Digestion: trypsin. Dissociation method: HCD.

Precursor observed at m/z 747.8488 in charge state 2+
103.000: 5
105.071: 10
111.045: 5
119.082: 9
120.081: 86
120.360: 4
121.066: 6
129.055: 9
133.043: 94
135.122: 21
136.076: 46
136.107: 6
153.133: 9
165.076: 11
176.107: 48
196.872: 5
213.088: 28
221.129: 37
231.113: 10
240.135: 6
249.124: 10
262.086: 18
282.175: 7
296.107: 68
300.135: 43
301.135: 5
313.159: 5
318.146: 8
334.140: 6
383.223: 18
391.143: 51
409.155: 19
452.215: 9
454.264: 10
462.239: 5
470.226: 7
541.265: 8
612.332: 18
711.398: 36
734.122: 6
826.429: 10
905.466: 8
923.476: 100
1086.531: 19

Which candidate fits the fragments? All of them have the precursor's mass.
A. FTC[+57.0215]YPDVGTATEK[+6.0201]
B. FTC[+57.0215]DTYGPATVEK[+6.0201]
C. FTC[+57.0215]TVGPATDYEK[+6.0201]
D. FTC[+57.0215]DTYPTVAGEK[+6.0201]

A, sequence FTC[+57.0215]YPDVGTATEK[+6.0201].

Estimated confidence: very high, 99%
Marked peaks: y1 +K[+6.0201] = 153.133 | y2 +E = 282.175 | y3 +T = 383.223 | y4 +A = 454.264 | y6 +GT = 612.332 | y7 +V = 711.398 | y8 +D = 826.429 | y9 +P = 923.476 | y9²⁺ = 462.239 | y10 +Y = 1086.531 | b2 +FT = 249.124 | b3 +C[+57.0215] = 409.155 | y1-H2O = 135.122 | y1-NH3 = 136.107 | y9-H2O = 905.466 | b2-H2O = 231.113 | b3-H2O = 391.143 | a2 = 221.129 | int. PD = 213.088 | int. TC[+57.0215] = 262.086 | int. PDVGT = 470.226 | int. PDVGTA = 541.265 | F immonium = 120.081 | C(cam) immonium = 133.043 | Y immonium = 136.076